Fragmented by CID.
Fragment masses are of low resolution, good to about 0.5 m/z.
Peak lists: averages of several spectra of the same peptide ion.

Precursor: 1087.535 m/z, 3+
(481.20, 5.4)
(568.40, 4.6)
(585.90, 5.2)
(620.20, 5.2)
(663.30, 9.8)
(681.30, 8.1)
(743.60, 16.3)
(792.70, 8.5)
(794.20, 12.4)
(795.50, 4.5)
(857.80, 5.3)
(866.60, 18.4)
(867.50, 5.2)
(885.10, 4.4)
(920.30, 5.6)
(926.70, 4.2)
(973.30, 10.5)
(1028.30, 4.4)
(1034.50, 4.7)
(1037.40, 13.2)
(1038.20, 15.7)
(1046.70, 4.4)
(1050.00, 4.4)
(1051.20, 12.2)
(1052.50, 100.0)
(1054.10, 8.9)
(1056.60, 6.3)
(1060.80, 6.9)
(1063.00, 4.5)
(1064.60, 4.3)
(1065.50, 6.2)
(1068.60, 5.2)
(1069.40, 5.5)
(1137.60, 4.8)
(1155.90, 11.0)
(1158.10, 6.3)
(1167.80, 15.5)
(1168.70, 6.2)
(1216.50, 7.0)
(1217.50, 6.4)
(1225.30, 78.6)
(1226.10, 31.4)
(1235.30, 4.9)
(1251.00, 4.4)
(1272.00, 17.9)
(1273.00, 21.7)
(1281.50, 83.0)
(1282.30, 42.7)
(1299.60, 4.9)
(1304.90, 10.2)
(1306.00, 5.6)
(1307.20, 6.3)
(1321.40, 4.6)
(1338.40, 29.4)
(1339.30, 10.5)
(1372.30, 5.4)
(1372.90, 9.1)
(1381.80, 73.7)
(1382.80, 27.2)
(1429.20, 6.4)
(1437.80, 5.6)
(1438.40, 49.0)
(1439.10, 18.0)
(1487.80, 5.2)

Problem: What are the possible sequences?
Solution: AGGTVLSILDEMENVFVWEHLQTAETQSR (confidence 99%)

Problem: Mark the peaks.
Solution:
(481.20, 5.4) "b(6)-H2O"
(568.40, 4.6) "b(7)-H2O"
(585.90, 5.2) "y(10)^2"
(620.20, 5.2) "y(5)"
(663.30, 9.8) "unassigned"
(681.30, 8.1) "b(8)-H2O"
(743.60, 16.3) "y(12)^2"
(792.70, 8.5) "unassigned"
(794.20, 12.4) "unassigned"
(795.50, 4.5) "unassigned"
(857.80, 5.3) "unassigned"
(866.60, 18.4) "y(14)^2"
(867.50, 5.2) "unassigned"
(885.10, 4.4) "unassigned"
(920.30, 5.6) "y(8)"
(926.70, 4.2) "unassigned"
(973.30, 10.5) "y(16)^2"
(1028.30, 4.4) "unassigned"
(1034.50, 4.7) "unassigned"
(1037.40, 13.2) "y(17)^2 or b(19)-H2O^2"
(1038.20, 15.7) "unassigned"
(1046.70, 4.4) "unassigned"
(1050.00, 4.4) "unassigned"
(1051.20, 12.2) "unassigned"
(1052.50, 100.0) "unassigned"
(1054.10, 8.9) "unassigned"
(1056.60, 6.3) "b(11)"
(1060.80, 6.9) "unassigned"
(1063.00, 4.5) "unassigned"
(1064.60, 4.3) "unassigned"
(1065.50, 6.2) "unassigned"
(1068.60, 5.2) "unassigned"
(1069.40, 5.5) "unassigned"
(1137.60, 4.8) "unassigned"
(1155.90, 11.0) "unassigned"
(1158.10, 6.3) "unassigned"
(1167.80, 15.5) "y(19)^2"
(1168.70, 6.2) "unassigned"
(1216.50, 7.0) "unassigned"
(1217.50, 6.4) "unassigned"
(1225.30, 78.6) "y(20)^2"
(1226.10, 31.4) "unassigned"
(1235.30, 4.9) "b(22)^2"
(1251.00, 4.4) "unassigned"
(1272.00, 17.9) "unassigned"
(1273.00, 21.7) "unassigned"
(1281.50, 83.0) "y(21)^2"
(1282.30, 42.7) "unassigned"
(1299.60, 4.9) "y(11)"
(1304.90, 10.2) "unassigned"
(1306.00, 5.6) "unassigned"
(1307.20, 6.3) "unassigned"
(1321.40, 4.6) "b(24)^2"
(1338.40, 29.4) "y(22)^2"
(1339.30, 10.5) "unassigned"
(1372.30, 5.4) "unassigned"
(1372.90, 9.1) "y(23)-H2O^2"
(1381.80, 73.7) "y(23)^2"
(1382.80, 27.2) "unassigned"
(1429.20, 6.4) "unassigned"
(1437.80, 5.6) "unassigned"
(1438.40, 49.0) "y(24)^2"
(1439.10, 18.0) "unassigned"
(1487.80, 5.2) "y(25)^2"

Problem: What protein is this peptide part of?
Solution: C-type mannose receptor 2 (Mrc2, Q4TU93), residues 1296 to 1324.

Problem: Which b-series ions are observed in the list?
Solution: b11, b22 and b24.

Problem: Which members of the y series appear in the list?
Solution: y5, y8, y10, y11, y12, y14, y16, y19, y20, y21, y22, y23, y24 and y25.